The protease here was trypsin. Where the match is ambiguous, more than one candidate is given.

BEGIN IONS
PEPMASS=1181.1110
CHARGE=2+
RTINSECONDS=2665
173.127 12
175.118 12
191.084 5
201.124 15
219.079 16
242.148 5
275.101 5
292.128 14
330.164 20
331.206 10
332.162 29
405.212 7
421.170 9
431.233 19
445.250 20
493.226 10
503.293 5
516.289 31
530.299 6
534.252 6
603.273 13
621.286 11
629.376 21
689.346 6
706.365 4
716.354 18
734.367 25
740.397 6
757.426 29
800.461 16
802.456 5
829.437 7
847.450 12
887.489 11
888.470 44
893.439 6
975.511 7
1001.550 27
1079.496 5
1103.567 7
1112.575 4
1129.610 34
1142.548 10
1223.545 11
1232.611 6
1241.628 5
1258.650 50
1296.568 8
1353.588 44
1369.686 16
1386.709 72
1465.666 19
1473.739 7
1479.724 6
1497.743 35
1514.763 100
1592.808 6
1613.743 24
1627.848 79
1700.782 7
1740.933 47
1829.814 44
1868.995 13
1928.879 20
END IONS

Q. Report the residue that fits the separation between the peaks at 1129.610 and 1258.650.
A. Observed difference: 129.040. Matching residue: glutamate (E). Residue mass: 129.043.

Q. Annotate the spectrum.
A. 175.12 y1 +R; 331.21 y3 +GV; 445.25 y4 +N; 516.29 y5 +A; 629.38 y6 +L; 757.43 y7 +Q; 888.47 y8 +M; 1001.55 y9 +L; 1129.61 y10 +Q; 1258.65 y11 +E; 1386.71 y12 +Q; 1514.76 y13 +Q; 1627.85 y14 +L; 1740.93 y15 +L; 1869.00 y16 +Q; 201.12 b2 +SL; 330.16 b3 +E; 493.23 b4 +Y; 621.29 b5 +Q; 734.37 b6 +L; 847.45 b7 +L; 975.51 b8 +Q; 1103.57 b9 +Q; 1232.61 b10 +E; 1473.74 b12 +QL; 740.40 y7-17; 1112.58 y10-17; 1241.63 y11-17; 1369.69 y12-17; 1497.74 y13-17; 603.27 b5-18; 716.35 b6-18; 829.44 b7-18; 173.13 a2; 242.15 internal QL; 292.13 internal YQ; 405.21 internal YQL; 421.17 internal EYQ; 534.25 internal LEYQ

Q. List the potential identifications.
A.
1) SLEYQLLQQEQLMQLANGVR, 0.99

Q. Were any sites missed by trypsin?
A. Zero missed sites.

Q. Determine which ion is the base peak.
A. The peak at m/z 1514.763 is assigned to y13, which represents the last 13 residues (QQEQLMQLANGVR), charge 1+.